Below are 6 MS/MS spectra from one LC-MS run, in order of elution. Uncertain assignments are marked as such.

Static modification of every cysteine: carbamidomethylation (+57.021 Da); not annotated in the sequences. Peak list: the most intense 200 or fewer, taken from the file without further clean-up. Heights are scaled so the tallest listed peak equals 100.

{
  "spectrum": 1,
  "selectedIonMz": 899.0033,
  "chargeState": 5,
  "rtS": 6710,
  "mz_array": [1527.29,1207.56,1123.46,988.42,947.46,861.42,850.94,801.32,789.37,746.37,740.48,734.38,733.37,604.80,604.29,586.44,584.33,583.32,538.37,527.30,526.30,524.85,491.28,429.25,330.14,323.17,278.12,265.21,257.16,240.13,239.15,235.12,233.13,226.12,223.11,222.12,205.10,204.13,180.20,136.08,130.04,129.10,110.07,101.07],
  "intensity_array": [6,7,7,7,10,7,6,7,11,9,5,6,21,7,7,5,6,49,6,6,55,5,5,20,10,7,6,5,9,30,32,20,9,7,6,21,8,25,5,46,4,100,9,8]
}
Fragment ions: no ion series assigned
Putative IDs: unknown

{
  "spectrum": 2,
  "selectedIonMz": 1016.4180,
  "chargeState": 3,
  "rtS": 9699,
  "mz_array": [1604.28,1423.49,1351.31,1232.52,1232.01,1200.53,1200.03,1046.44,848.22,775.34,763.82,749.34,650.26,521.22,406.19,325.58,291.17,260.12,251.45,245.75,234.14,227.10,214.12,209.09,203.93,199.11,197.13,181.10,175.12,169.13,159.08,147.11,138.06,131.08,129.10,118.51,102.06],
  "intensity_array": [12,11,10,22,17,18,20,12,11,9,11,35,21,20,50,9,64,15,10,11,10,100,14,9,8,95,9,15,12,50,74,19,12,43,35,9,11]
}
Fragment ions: imm. E = 102.06; y1-H2O = 129.10; a2 = 131.08; y1 = 147.11; b2 = 159.08; internal PV-CO = 169.13; internal TP-H2O = 181.10; internal PV = 197.13; internal TP = 199.11; internal PE-H2O = 209.09; internal PE = 227.10; y2 = 234.14; b3 = 260.12; y3 = 291.17; y4 = 406.19; y5 = 521.22; y6 = 650.26; y7 = 749.34; y22-H3PO4++ = 1232.01; y22-H3PO4++ isotope = 1232.52
Putative IDs:
1) SATPEPVTDNRDVEDM(+15.99)ELS(+79.97)DVEDDGSK isolated at M+1 - medium, 75%
2) SATPEPVT(+79.97)DNRDVEDM(+15.99)ELSDVEDDGSK isolated at M+1 - very low, 15%

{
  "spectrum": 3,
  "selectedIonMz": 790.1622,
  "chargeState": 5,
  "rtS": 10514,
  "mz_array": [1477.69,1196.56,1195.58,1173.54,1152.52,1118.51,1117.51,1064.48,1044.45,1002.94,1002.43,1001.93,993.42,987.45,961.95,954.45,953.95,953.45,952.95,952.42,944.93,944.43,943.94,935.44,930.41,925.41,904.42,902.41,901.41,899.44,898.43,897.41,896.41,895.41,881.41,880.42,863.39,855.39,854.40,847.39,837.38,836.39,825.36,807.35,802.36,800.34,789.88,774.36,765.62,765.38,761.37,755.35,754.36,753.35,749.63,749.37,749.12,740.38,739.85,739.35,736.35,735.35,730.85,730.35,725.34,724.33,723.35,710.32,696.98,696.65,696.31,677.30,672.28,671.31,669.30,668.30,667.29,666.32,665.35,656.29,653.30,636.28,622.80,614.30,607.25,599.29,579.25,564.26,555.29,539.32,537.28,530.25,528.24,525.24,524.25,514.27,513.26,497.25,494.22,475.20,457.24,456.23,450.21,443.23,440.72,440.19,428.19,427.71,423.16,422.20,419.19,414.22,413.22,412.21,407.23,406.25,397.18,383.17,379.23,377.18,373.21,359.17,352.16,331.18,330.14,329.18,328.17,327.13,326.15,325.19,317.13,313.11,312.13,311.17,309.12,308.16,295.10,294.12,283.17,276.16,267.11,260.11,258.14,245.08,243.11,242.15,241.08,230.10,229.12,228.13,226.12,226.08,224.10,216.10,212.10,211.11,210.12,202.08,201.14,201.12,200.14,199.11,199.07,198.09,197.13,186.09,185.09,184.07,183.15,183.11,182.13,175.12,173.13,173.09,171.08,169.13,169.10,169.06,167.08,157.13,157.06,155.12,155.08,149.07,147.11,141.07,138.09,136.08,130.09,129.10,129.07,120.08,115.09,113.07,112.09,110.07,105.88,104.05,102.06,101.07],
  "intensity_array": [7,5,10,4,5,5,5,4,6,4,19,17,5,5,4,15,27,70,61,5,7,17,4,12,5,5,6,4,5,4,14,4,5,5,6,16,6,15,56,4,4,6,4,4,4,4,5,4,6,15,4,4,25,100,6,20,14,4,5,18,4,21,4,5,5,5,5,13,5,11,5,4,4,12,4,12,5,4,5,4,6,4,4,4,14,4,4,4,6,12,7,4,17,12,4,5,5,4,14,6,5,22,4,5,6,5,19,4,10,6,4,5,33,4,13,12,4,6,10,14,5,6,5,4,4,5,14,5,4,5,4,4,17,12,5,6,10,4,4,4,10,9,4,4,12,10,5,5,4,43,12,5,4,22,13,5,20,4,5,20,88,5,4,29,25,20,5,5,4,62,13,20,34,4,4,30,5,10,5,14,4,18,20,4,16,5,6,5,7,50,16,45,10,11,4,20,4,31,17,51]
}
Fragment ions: a1 = 101.07; imm. E = 102.06; imm. M = 104.05; imm. H = 110.07; imm. F = 120.08; internal GA = 129.07; y1-H2O = 129.10; y1-NH3 = 130.09; y1 = 147.11; internal PG = 155.08; internal VP-CO = 169.13; internal SI-CO = 173.13; internal SI-H2O = 183.11; internal GGS-H2O = 184.07; internal QG = 186.09; internal VP = 197.13; internal SQ-H2O = 198.09; internal TP = 199.11; a2 = 200.14; internal SI = 201.12; a2 isotope = 201.14; internal GGS = 202.08; b2-H2O = 210.12; b2-NH3 = 211.11; internal PGG = 212.10; internal SQ = 216.10; internal QP = 226.12; b2 = 228.13; internal IQ = 242.15; internal QN = 243.11; y2-H2O = 258.14; internal MQ = 260.11; internal HE = 267.11; y2 = 276.16; b3-NH3 = 308.16; internal SIQ-H2O = 311.17; internal MQG = 317.13; b3 = 325.19; internal PVM = 328.17; internal SIQ = 329.18; internal QGGS = 330.14; internal PGGF = 359.17; y6++ = 377.18; internal PGQN = 397.18; b4-H2O = 406.25; b4-NH3 = 407.23; y3 = 413.22; y3 isotope = 414.22; y7-NH3++ = 419.19; y7++ = 427.71; internal PVMQ = 456.23; internal PGQNQ = 525.24; y4 = 528.24; b5-H2O = 537.28; b5 = 555.29; internal PQDHE = 607.25; internal PVMQGT = 614.30; y11-H2O++ = 653.30; y5 = 656.29; b6-H2O = 665.35; b6-NH3 = 666.32; y18+++ = 668.30; b7-NH3 = 723.35; y13-H2O++ = 730.35; y13-H2O++ isotope = 730.85; y6-H2O = 735.35; y13++ = 739.35; y13++ isotope = 739.85; b7 = 740.38; y6 = 753.35; y6 isotope = 754.36; y7-H2O = 836.39; y15-H3PO4++ = 847.39; y7 = 854.40; b9 = 898.43; b9 isotope = 899.44; y17-H3PO4++ = 904.42; y18-H3PO4++ = 952.95; y18-H3PO4++ isotope = 953.45; y18-H3PO4++ 2nd isotope = 953.95; y18-H3PO4++ 3rd isotope = 954.45; y18-NH3++ = 993.42; y18++ = 1001.93; y18++ isotope = 1002.43; y9-NH3 = 1064.48; y22-H3PO4++ = 1117.51; y10 = 1195.58; b12-H2O = 1196.56; y13 = 1477.69
Putative IDs:
1) QVPVMQGTGMQGASIQGGSQPGGFS(+79.97)PGQNQVTPQDHEK isolated at M+2 - fairly high, 90%
Modifications: phosphorylation on S25
Formula: C161H255N50O60PS2
Explained intensity: 68%
Bonds covered: 15 of 37

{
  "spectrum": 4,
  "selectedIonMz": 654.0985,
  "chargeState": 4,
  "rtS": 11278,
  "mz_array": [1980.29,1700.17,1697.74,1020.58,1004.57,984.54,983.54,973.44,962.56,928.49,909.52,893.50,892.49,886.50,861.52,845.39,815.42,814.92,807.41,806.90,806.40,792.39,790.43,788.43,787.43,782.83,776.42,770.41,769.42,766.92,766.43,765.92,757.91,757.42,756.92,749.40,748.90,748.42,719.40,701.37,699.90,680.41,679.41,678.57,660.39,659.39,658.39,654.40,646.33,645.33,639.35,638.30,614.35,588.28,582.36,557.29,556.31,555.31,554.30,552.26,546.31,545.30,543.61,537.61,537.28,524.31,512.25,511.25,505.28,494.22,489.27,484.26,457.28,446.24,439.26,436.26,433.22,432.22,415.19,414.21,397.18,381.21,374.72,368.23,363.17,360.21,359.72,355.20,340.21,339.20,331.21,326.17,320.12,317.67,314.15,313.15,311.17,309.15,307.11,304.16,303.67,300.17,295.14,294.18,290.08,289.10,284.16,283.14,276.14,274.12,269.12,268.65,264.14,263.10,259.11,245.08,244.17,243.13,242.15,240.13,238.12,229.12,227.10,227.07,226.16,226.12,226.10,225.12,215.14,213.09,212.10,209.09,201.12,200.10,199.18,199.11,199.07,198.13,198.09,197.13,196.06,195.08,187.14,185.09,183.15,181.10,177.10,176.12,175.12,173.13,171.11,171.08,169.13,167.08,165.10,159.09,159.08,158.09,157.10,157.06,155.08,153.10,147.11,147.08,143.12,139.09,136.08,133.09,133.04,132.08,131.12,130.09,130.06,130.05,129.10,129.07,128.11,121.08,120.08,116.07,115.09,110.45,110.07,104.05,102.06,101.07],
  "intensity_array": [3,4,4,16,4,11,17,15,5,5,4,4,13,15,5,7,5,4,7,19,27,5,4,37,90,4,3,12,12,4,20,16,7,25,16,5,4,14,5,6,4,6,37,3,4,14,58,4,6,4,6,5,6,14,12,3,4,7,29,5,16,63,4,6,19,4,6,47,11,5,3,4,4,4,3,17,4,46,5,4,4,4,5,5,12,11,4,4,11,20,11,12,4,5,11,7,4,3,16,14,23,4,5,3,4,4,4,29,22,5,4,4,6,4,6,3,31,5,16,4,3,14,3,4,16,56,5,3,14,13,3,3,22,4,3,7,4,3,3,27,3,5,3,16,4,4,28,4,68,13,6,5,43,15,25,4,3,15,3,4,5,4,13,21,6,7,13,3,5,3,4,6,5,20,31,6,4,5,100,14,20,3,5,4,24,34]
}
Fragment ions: a1 = 101.07; imm. E = 102.06; y1-NH3 = 158.09; y1 = 175.12; y1 isotope = 176.12; b2-H2O = 198.09; b2-NH3 = 199.07; internal PQG = 283.14; y2 = 304.16; internal LDP = 326.17; internal PIQ = 339.20; y3-H2O = 414.21; y3-NH3 = 415.19; y3 = 432.22; y3 isotope = 433.22; internal PVEI = 439.26; internal PQGLD = 511.25; internal PQGLD isotope = 512.25; b14+++ = 543.61; y4 = 545.30; y4 isotope = 546.31; b5-H3PO4 = 554.30; b5-H3PO4 isotope = 555.31; b5-H3PO4 2nd isotope = 556.31; y5 = 658.39; y5 isotope = 659.39; y5 2nd isotope = 660.39; b14-H3PO4++ = 765.92; b14-H3PO4++ isotope = 766.43; b14-H3PO4++ 2nd isotope = 766.92; y6-H2O = 769.42; y6-NH3 = 770.41; y6 = 787.43; y6 isotope = 788.43; b14-NH3++ = 806.40; b14-NH3++ isotope = 806.90; b14-NH3++ 2nd isotope = 807.41; b14++ = 814.92; b14++ isotope = 815.42; b7-NH3 = 845.39; y7 = 886.50; b8-H3PO4 = 892.49; b8-H3PO4 isotope = 893.50; b8-NH3 = 973.44; y8 = 983.54; y8 isotope = 984.54; b9-H3PO4 = 1020.58
Putative IDs:
1) QSRIS(+79.97)PIQKPQGLDPVEILQER isolated at M+2 - fairly high, 85%
2) QS(+79.97)RISPIQKPQGLDPVEILQER isolated at M+2 - very low, 15%
Modifications: phosphorylation on S5
Formula: C110H188N33O38P
Explained intensity: 41%
Bonds covered: 8 of 21

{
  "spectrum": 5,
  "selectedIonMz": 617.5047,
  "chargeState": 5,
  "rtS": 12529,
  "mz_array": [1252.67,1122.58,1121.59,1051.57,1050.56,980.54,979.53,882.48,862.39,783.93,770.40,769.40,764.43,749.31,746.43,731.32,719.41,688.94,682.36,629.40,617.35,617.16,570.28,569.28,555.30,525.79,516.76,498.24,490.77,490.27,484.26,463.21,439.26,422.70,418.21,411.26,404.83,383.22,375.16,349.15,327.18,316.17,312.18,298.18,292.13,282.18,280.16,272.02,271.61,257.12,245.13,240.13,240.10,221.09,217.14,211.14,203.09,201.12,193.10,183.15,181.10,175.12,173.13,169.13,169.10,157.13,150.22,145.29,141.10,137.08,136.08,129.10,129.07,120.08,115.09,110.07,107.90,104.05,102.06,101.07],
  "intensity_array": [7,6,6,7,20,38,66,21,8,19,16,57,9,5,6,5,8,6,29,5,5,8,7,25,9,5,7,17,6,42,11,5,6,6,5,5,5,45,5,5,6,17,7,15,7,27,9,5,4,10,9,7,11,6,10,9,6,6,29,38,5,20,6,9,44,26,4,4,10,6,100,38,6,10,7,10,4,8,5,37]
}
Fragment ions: imm. Q = 101.07; imm. M = 104.05; imm. H = 110.07; imm. Y = 136.08; imm. Y isotope = 137.08; internal PA-CO = 141.10; internal PA = 169.10; internal SL-CO = 173.13; y1 = 175.12; internal PL-CO = 183.15; internal GY-CO = 193.10; internal SL = 201.12; internal MA = 203.09; internal PL = 211.14; internal LM-CO = 217.14; internal GY = 221.09; b4-NH3++ = 240.10; internal AAP = 240.13; internal LM = 245.13; internal QQ = 257.12; internal PSL-H2O = 280.16; internal PAL = 282.18; internal YQ = 292.13; internal PSL = 298.18; y2 = 312.18; internal ALM = 316.17; y9+++ = 327.18; b7-H3PO4++ = 375.16; y3 = 383.22; internal PSLL = 411.26; internal PALMA = 484.26; y9++ = 490.27; y9++ isotope = 490.77; y4 = 498.24; b10-H3PO4++ = 516.76; y10++ = 525.79; internal PALMAA = 555.30; y5 = 569.28; y5 isotope = 570.28; y6 = 682.36; b7-H3PO4 = 749.31; y7 = 769.40; y7 isotope = 770.40; b8-H3PO4 = 862.39; y8 = 882.48; y9 = 979.53; y9 isotope = 980.54; y10 = 1050.56; y11 = 1121.59; y12 = 1252.67
Putative IDs:
1) S(+79.97)KSLS(+79.97)PSLLGYQQPALMAAPLSLADAHR isolated at M+1 - very low, 35%
2) SKSLS(+79.97)PS(+79.97)LLGYQQPALMAAPLSLADAHR isolated at M+1 - very low, 20%
3) SKS(+79.97)LS(+79.97)PSLLGYQQPALMAAPLSLADAHR isolated at M+1 - very low, 15%
4) S(+79.97)KSLSPS(+79.97)LLGYQQPALMAAPLSLADAHR isolated at M+1 - very low, 10%

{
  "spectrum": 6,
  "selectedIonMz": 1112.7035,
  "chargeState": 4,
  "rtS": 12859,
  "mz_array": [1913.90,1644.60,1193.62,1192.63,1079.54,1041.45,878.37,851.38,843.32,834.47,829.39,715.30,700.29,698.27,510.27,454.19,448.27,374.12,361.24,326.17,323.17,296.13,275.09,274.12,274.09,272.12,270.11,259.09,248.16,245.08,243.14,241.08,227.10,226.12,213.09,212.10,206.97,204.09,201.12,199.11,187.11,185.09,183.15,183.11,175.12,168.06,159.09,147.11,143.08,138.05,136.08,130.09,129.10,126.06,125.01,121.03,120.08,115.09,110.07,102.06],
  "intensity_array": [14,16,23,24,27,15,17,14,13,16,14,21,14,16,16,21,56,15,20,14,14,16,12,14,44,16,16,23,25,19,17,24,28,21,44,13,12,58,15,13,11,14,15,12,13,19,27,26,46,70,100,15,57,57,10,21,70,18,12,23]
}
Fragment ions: no ion series assigned
Putative IDs: unknown

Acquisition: Material from Homo sapiens was analysed. Recorded for this sample: health: multiple myeloma; strain: MM.1S; extract: phosphopeptide enrichment (Fe3+-IMAC). Protease used: trypsin. MS2 spectra: HCD, acquired on Q Exactive Plus.